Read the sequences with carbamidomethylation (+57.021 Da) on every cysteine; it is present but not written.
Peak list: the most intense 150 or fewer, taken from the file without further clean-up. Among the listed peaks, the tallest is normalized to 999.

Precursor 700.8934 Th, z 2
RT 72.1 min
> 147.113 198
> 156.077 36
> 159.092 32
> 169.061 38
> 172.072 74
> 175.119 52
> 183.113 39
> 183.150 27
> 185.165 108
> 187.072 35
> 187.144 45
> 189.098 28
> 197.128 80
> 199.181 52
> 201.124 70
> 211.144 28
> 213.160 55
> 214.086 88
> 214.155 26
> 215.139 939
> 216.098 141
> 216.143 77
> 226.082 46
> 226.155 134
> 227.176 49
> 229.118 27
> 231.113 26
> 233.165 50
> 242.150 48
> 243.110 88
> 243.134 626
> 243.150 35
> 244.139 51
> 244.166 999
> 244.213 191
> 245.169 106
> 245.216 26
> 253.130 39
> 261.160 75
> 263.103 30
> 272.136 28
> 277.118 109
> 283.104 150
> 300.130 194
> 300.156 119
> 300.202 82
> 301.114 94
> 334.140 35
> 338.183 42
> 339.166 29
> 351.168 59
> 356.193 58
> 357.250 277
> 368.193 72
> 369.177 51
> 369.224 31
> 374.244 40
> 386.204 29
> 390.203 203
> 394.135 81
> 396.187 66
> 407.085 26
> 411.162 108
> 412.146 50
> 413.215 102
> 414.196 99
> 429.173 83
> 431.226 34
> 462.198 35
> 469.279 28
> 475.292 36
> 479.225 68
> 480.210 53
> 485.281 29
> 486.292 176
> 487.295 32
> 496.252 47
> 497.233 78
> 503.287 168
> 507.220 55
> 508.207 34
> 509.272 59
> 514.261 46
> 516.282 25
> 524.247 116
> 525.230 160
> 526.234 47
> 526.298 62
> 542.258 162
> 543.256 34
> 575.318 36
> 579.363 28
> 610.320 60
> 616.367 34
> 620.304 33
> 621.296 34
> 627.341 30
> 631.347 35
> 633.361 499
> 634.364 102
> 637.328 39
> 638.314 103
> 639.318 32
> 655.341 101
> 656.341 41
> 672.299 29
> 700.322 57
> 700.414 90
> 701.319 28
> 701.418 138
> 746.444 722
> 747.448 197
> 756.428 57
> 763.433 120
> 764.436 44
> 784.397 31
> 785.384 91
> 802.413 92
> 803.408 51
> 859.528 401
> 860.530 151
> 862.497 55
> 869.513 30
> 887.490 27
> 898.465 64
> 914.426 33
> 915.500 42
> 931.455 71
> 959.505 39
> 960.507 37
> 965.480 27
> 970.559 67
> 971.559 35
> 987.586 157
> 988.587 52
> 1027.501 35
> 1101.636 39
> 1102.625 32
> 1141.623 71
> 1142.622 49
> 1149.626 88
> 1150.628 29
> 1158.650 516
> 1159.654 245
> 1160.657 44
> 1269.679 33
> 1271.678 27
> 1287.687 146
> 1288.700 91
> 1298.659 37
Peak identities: 147.11 -> y1 | 169.06 -> int. EG-H2O | 172.07 -> int. GN | 183.15 -> int. LP-CO | 187.07 -> int. EG | 199.18 -> int. II-CO | 211.14 -> int. LP | 214.16 -> int. QI-CO | 215.14 -> a2 | 216.14 -> a2 iso1 | 226.16 -> y2-H2O | 227.18 -> int. II | 233.17 -> int. IF-CO | 242.15 -> int. QI | 243.11 -> int. NQ | 243.13 -> b2 | 244.14 -> b2 iso1 | 244.17 -> y2 | 245.17 -> y2 iso1 | 261.16 -> int. IF | 277.12 -> int. FE | 283.10 -> int. EGN-H2O | 300.13 -> int. GNQ | 300.16 -> b3 | 301.11 -> int. EGN | 356.19 -> int. NQI | 357.25 -> y3 | 374.24 -> int. IIF | 386.20 -> a4 | 390.20 -> int. IFE | 396.19 -> b4-H2O | 413.22 -> int. GNQI | 414.20 -> b4 | 429.17 -> int. EGNQ | 469.28 -> int. NQII | 486.29 -> y4 | 487.30 -> y4 iso1 | 503.29 -> int. IIFE | 514.26 -> a5 | 524.25 -> b5-H2O | 525.23 -> b5-NH3 | 526.23 -> b5-NH3 iso1 | 542.26 -> b5 | 543.26 -> b5 iso1 | 633.36 -> y5 | 634.36 -> y5 iso1 | 637.33 -> b6-H2O | 638.31 -> b6-NH3 | 639.32 -> b6-NH3 iso1 | 655.34 -> b6 | 656.34 -> b6 iso1 | 746.44 -> y6 | 747.45 -> y6 iso1 | 859.53 -> y7 | 860.53 -> y7 iso1 | 898.47 -> b8-NH3 | 915.50 -> b8 | 970.56 -> y8-NH3 | 971.56 -> y8-NH3 iso1 | 987.59 -> y8 | 988.59 -> y8 iso1 | 1027.50 -> b9-NH3 | 1101.64 -> y9 | 1141.62 -> y10-NH3 | 1142.62 -> y10-NH3 iso1 | 1158.65 -> y10 | 1159.65 -> y10 iso1 | 1160.66 -> y10 iso2 | 1269.68 -> y11-H2O | 1287.69 -> y11 | 1288.70 -> y11 iso1
Proposed sequence: IEGNQIIFELPK
Match confidence: near certain
Close rivals: none close
Molecular formula: C65H105N15O19 | Theoretical neutral mass: 1399.7711 Da | Mass error: +0.8 ppm | Matched intensity: 71% | Bond coverage: 11 of 11 | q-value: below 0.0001 | Protein: Proteasome regulatory subunit, putative (EHI_200220, C4M7M7) | Protein positions: 130-141 | Observed mass: 1399.772 Da

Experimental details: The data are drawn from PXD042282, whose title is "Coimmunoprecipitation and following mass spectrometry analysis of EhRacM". Derived from Entamoeba histolytica HM-1:IMSS. Conditions of this sample: strain: HM-1:IMSS; material: trophozoites; genotype: HA-EhRacM overexpression; treatment: DSP crosslinking; medium: BIS medium; extract: anti-HA co-immunoprecipitation eluate. Proteins were proteolysed with trypsin. The experiment used Orbitrap Fusion Lumos as its mass spectrometer.